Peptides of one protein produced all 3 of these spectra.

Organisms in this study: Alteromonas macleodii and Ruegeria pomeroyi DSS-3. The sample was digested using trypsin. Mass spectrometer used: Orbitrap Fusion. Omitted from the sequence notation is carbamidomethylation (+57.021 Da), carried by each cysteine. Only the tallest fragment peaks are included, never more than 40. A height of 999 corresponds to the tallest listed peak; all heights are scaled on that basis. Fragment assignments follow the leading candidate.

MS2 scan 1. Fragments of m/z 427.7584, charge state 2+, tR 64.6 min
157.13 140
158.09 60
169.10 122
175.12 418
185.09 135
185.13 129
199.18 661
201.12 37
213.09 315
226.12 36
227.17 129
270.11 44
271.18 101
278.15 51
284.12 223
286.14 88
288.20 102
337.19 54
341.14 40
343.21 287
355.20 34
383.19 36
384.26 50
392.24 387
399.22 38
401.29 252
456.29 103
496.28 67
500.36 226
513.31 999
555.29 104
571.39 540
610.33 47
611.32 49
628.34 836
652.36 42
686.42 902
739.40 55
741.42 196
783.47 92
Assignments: 175.12 (y1), 288.20 (y2), 401.29 (y3), 500.36 (y4), 571.39 (y5), 686.42 (y6), 783.47 (y7), 392.24 (y7(2+)), 169.10 (b2), 284.12 (b3), 158.09 (y1-NH3), 271.18 (y2-NH3), 384.26 (y3-NH3), 185.09 (internal-PD-CO), 199.18 (internal-LL-CO), 213.09 (internal-PD), 227.17 (internal-LL), 286.14 (internal-DAV), 383.19 (internal-PDAV), 399.22 (internal-DAVL)
Interpretation: APDAVLLR
Confidence in the match: 99%

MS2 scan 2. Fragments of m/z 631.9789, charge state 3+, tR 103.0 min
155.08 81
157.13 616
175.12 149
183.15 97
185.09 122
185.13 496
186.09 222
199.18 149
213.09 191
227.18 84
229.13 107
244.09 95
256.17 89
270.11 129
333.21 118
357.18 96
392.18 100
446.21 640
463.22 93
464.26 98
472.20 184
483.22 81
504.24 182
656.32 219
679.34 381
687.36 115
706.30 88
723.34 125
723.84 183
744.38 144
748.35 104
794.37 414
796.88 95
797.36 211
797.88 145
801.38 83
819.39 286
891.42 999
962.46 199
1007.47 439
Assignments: 333.21 (y3), 464.26 (y4), 679.34 (y7), 794.37 (y8), 891.42 (y9), 446.21 (y9(2+)), 962.46 (y10), 185.13 (b2), 256.17 (b3), 656.32 (b7), 819.39 (b8), 801.38 (b8-H2O), 157.13 (a2), 185.09 (internal-PD-CO), 213.09 (internal-PD), 244.09 (internal-AGD), 270.11 (internal-PDG), 357.18 (internal-LAGD), 392.18 (internal-LDY), 463.22 (internal-DYLA)
Interpretation: ALAGDLDYLAPDGSAMSVK
Confidence in the match: 99%

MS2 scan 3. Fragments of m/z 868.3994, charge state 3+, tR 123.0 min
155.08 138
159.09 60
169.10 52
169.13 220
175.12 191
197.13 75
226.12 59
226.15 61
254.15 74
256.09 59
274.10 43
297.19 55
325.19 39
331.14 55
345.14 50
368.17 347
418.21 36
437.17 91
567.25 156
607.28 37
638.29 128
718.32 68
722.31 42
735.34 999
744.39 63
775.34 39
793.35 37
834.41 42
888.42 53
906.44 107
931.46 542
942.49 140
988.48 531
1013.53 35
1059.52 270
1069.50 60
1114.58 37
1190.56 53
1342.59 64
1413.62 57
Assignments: 175.12 (y1), 567.25 (y5), 638.29 (y6), 735.34 (y7), 368.17 (y7(2+)), 834.41 (y8), 931.46 (y9), 988.48 (y10), 1059.52 (y11), 1190.56 (y12), 331.14 (b3), 607.28 (b5), 722.31 (b6), 793.35 (b7), 906.44 (b8), 1069.50 (b9), 1342.59 (b12), 1413.62 (b13), 718.32 (y7-NH3), 775.34 (b7-H2O), 888.42 (b8-H2O), 155.08 (internal-GP), 169.10 (internal-PA), 169.13 (internal-PV-CO), 197.13 (internal-PV), 226.12 (internal-AGP), 254.15 (internal-GPV), 256.09 (internal-GTD-H2O), 274.10 (internal-GTD), 325.19 (internal-AGPV), 345.14 (internal-GTDA), 437.17 (internal-YGTD), 159.09 (Imm-W)
Interpretation: WGSLYDALYGTDAMAGPVPAGGYDR
Confidence in the match: 99%

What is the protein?
Malate synthase G (glcB, Q5LPK9, Ruegeria pomeroyi).

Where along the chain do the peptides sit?
WGSLYDALYGTDAMAGPVPAGGYDR (135-159), APDAVLLR (219-226), ALAGDLDYLAPDGSAMSVK (306-324).

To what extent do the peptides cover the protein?
7%, that is 52 of 715 residues.